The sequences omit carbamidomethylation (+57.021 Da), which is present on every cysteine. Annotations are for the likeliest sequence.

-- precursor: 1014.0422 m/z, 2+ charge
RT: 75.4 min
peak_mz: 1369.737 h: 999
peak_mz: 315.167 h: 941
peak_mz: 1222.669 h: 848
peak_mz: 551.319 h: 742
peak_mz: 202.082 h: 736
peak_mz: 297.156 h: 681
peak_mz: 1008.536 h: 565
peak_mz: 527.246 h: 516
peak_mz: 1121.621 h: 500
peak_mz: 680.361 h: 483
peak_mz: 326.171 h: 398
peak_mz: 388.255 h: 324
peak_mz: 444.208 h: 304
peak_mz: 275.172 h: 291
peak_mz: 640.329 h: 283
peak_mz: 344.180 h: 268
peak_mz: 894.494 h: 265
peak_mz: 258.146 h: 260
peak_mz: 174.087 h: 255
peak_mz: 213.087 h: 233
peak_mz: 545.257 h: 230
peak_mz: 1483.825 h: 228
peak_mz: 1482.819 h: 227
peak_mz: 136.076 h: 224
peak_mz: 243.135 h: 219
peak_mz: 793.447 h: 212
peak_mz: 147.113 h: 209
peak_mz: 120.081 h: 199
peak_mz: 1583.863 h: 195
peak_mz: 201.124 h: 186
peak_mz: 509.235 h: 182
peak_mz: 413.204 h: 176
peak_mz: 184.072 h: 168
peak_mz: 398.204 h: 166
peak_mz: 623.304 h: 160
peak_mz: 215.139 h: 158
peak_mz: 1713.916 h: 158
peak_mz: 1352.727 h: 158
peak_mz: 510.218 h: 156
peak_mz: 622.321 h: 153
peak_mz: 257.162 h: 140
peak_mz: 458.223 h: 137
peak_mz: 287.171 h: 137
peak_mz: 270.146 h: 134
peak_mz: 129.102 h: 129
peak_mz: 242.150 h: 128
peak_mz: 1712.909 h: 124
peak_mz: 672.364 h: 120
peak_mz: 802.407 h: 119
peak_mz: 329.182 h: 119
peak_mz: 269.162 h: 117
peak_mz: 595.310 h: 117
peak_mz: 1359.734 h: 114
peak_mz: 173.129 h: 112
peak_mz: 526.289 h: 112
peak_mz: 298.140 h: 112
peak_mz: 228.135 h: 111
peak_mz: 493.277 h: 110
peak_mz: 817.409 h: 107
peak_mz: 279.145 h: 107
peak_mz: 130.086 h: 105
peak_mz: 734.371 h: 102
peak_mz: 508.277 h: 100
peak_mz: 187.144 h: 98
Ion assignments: y1 (147.113), y2 (275.172), y3 (388.255), y4 (551.319), y5 (680.361), y6 (793.447), y7 (894.494), y8 (1008.536), y9 (1121.621), y10 (1222.669), y11 (1369.737), y12 (1482.819), y13 (1583.863), y14 (1712.909), b2 (202.082), b3 (315.167), b4 (444.208), b5 (545.257), y1-H2O (129.102), y1-NH3 (130.086), y2-H2O (257.162), y2-NH3 (258.146), b2-H2O (184.072), b3-H2O (297.156), b3-NH3 (298.140), b5-H2O (527.246), b6-H2O (640.329), a2 (174.087), a3 (287.171), internal-SI-CO (173.129), internal-TL-CO (187.144), internal-SI (201.124), internal-TL (215.139), internal-LN (228.135), internal-LQ (242.150), internal-IE (243.135), internal-IET-H2O (326.171), internal-TLN (329.182), internal-IET (344.180), internal-NTLE (458.223), imm F (120.081), imm Y (136.076), y12 isotope (1483.825), y14 isotope (1713.916)
Peptide matches: {"NSIETLFTLNTLEYLQK": "very strong, 99%"}
Elemental formula: C92H147N21O30 | Calculated monoisotopic mass: 2026.0623 Da | Precursor error: +3.7 ppm | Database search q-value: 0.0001 | Protein match: DegV family EDD domain-containing protein (GQ588_13655, A0A857DLK3) | Organism: Dehalobacter restrictus | Order not fixed by the main ion series: N1-S2

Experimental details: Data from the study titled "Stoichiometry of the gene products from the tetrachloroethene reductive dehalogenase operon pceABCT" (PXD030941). The sample was prepared from Dehalobacter restrictus. Digest: trypsin. For these measurements the instrument was Orbitrap Exploris 480 and fragmentation was done by HCD.